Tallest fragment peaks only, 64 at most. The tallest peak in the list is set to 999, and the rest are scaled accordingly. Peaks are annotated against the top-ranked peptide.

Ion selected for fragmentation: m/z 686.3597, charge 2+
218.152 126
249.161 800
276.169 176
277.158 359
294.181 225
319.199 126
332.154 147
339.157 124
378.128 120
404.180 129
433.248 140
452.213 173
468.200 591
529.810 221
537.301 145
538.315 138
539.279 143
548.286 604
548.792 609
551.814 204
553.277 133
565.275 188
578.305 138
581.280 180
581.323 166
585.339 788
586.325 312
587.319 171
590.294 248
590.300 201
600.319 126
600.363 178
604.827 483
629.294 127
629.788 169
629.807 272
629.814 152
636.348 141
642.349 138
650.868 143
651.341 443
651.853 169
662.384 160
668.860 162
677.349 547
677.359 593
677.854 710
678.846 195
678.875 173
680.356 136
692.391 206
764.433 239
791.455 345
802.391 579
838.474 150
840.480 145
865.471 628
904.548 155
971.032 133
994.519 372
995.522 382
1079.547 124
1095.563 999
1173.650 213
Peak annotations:
294.181	y2
537.301	y4
651.341	y5
764.433	y6
865.471	y7
433.248	y7^2
994.519	y8
1095.563	y9
548.286	y9^2
604.827	y10^2
277.158	b2
276.169	y2-18
539.279	y9-18^2
249.161	a2
677.359	parent-18^2
677.854	parent-17^2
548.792	y9^2 isotope
995.522	y8 isotope
Likeliest peptide: YITETLNKDFK (99%)
Mods: none; Theoretical neutral mass: 1370.7082 Da; Explained intensity: 45%; Bonds covered: 8 of 10; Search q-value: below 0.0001; Order taken from the database: K8-D9, F10-K11

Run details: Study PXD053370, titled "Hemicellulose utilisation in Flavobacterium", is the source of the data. Source species: Flavobacterium sp. F52. Conditions of this sample: strain: DSM2064 (UW101); material: whole cells; medium: minimal A medium with glucose. Peptides were generated by digestion with trypsin. Data acquired on Orbitrap Fusion.